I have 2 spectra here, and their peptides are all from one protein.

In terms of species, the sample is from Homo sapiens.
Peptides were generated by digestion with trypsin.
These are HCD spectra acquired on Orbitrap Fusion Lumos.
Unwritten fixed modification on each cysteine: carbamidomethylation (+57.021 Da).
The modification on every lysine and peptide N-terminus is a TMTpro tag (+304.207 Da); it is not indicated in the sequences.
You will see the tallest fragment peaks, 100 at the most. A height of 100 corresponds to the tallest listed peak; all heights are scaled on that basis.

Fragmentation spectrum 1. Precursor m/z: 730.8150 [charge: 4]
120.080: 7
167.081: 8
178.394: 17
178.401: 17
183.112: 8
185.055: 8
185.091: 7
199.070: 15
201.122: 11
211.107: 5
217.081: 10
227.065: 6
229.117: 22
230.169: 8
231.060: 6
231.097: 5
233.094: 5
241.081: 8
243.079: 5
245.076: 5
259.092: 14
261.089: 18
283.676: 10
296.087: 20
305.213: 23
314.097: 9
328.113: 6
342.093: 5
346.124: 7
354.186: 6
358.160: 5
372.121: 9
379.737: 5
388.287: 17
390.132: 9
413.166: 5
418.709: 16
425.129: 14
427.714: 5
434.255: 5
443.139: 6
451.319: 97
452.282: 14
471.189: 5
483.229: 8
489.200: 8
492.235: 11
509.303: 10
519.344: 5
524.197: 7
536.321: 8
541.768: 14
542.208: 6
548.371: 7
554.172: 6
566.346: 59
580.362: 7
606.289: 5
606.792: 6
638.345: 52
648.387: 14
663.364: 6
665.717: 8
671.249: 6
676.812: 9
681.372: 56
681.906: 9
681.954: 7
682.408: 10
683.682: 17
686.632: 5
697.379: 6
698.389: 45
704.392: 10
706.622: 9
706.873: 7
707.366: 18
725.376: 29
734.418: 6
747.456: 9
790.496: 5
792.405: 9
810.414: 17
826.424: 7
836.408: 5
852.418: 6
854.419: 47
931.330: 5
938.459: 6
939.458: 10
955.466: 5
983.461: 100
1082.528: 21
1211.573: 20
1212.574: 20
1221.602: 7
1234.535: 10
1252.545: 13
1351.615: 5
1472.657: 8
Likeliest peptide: FGESEEVEMEVES(ph)DEEDDK
Certainty: confident
Could also be: none close
Assigned peaks: 983.461 is b6; 451.319 is y1; 566.346 is y2; 681.372 is y3; 638.345 is b3; 854.419 is b5; 725.376 is b4; 305.213 is cleaved tag; 229.117 is int EV; 1082.528 is b7; 1212.574 is b8 M+1; 1211.573 is b8; 261.089 is int EM; 707.366 is b4-H2O; 810.414 is y4; 199.070 is int ES-H2O; 452.282 is b1; 259.092 is int EE; 1252.545 is y8-H3PO4; 201.122 is int EV-CO; 283.676 is y2(2+); 217.081 is int ES; 509.303 is b2; 939.458 is y5; 390.132 is int EME; 372.121 is int EME-H2O; 792.405 is y4-H2O; 489.200 is int EVEM; 241.081 is int EE-H2O; 346.124 is int ESE; 120.080 is imm. F; 826.424 is a5; 227.065 is int DE-H2O; 231.060 is int DD; 663.364 is y3-H2O; 328.113 is int ESE-H2O; 697.379 is a4; 836.408 is b5-H2O; 233.094 is int EM-CO; 211.107 is int EV-H2O; 955.466 is a6; 358.160 is int EEV; 231.097 is int EE-CO; 245.076 is int DE; 243.079 is int EM-H2O; 1351.615 is y9-H3PO4

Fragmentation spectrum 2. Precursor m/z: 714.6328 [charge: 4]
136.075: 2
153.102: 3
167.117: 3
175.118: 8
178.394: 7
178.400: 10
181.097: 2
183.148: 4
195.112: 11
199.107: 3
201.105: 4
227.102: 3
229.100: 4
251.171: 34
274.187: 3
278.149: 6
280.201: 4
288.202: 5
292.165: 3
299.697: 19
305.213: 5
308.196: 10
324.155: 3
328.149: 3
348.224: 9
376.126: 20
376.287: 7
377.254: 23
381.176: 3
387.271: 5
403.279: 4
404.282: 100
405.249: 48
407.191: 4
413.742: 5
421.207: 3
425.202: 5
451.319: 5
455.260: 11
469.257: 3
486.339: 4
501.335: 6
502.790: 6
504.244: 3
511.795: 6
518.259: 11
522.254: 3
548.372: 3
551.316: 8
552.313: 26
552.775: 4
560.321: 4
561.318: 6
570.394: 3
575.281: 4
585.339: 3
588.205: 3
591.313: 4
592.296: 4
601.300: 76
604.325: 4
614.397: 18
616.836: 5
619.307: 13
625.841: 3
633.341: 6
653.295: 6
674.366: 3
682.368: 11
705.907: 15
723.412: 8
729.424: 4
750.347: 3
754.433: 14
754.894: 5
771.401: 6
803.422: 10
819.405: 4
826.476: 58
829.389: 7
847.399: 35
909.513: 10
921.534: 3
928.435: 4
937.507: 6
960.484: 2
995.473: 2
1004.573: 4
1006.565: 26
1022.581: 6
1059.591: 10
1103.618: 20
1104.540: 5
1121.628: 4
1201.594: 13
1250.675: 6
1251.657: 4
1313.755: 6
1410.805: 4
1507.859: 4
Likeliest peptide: VPPPPETPMPPPLPPT(ph)PDQVIVR
Certainty: confident
Could also be: none close
Assigned peaks: 404.282 is b1; 601.300 is y10(2+); 826.476 is y7; 405.249 is int PPPL; 552.313 is y10-H3PO4(2+); 1006.565 is y9-H3PO4; 1103.618 is y10-H3PO4; 376.126 is int PPT(ph); 614.397 is y5; 705.907 is y13-H3PO4(2+); 754.433 is y14-H3PO4(2+); 619.307 is int PPPPET; 1201.594 is y10; 195.112 is int PP; 518.259 is int PPPPE; 455.260 is y8-H3PO4(2+); 803.422 is y14(2+); 909.513 is y8-H3PO4; 308.196 is int PPL; 175.118 is y1; 376.287 is a1; 501.335 is b2; 1313.755 is y12-H3PO4; 1022.581 is b7; 653.295 is int PPETPM; 633.341 is int PMPPPL; 1250.675 is b9; 754.894 is y13(2+); 413.742 is y7(2+); 305.213 is cleaved tag; 425.202 is int PPET; 1104.540 is y9; 387.271 is y3; 1507.859 is y14-H3PO4; 729.424 is y6; 229.100 is int PM; 201.105 is int PM-CO; 552.775 is y9(2+); 486.339 is y4; 1410.805 is y13-H3PO4; 1004.573 is b7-H2O; 592.296 is y10-H2O(2+); 167.117 is int PP-CO; 292.165 is int PPP; 328.149 is int PET; 227.102 is int PE; 324.155 is int PPE; 522.254 is int PPPET; 504.244 is y8(2+); 421.207 is int PPPE; 921.534 is b6; 588.205 is int PPT(ph)PD; 570.394 is a3; 274.187 is y2; 199.107 is int TP; 181.097 is int TP-H2O

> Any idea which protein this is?
Splicing factor 3A subunit 1 (SF3A1, Q15459).

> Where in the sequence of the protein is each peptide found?
FGESEEVEMEVESDEEDDK (317-335), VPPPPETPMPPPLPPTPDQVIVR (368-390).

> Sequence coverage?
Coverage by residue: 42 of 793 (5%).